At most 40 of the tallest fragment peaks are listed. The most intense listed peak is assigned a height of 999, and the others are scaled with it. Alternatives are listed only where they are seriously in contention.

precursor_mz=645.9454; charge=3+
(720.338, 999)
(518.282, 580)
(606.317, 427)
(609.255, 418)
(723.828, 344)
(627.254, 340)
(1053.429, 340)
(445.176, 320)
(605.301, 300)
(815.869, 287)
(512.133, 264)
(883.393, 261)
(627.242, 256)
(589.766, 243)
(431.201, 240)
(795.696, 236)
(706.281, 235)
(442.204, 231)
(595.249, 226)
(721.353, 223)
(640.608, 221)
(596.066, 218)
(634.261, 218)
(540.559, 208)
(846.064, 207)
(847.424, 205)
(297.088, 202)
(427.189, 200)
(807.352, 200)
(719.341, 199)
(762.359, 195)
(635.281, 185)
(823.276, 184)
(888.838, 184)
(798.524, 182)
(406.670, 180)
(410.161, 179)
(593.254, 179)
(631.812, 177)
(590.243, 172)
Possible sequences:
1. C(cam)ESIHPSQNYDSETLR (prob. 0.90)
Elemental formula: C79H122N24O31S; Theoretical neutral mass: 1934.8429 Da; Error: -14.7 ppm; Intensity explained: 33%; Bonds covered: 5 of 15; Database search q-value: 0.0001; Observed mass: 1934.814 Da
What each peak is:
mz,ion
427.189,internal-PSQN
442.204,y7^2
518.282,y4
627.254,b5
706.281,b6-18
720.338,y6
723.828,y12^2
883.393,y7
1053.429,b9

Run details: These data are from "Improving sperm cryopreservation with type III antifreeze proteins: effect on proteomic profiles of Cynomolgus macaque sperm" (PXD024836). The sample: organism: Macaca fascicularis; material: sperm. Proteins were digested with trypsin. Instrument for these spectra: timsTOF Pro.